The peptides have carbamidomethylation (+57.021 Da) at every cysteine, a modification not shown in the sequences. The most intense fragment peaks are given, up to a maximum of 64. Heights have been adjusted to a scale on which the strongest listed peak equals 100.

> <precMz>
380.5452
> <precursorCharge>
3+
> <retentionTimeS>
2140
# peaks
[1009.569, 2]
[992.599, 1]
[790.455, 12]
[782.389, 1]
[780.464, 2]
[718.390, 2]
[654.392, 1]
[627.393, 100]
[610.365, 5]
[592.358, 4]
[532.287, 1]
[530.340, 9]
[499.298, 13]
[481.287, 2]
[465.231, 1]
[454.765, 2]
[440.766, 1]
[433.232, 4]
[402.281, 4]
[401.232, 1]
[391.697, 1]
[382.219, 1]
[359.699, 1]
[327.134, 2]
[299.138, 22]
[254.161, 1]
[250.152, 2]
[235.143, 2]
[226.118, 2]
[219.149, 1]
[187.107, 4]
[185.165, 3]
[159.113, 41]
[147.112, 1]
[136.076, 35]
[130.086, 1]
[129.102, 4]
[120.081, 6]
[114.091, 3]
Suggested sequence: SVYYPQVRK
Estimated confidence: almost certain, 99%
Theoretical neutral mass: 1138.6135 Da
Precursor error: +0.2 ppm
Observed mass: 1138.614 Da
Order taken from the database: S1-V2, V7-R8
Fragment annotation:
129.102,y1-18
130.086,y1-17
136.076,imm(Y)
147.112,y1
159.113,a2
187.107,b2
226.118,internal PQ
299.138,internal YY-28
327.134,internal YY
402.281,y3
481.287,internal PQVR
530.340,y4
610.365,y5-17
627.393,y5
790.455,y6

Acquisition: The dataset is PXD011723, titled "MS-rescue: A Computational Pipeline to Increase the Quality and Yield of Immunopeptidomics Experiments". The sample was obtained from Homo sapiens. The experiment did not involve protease digestion of the sample. Spectra from Orbitrap Fusion Lumos.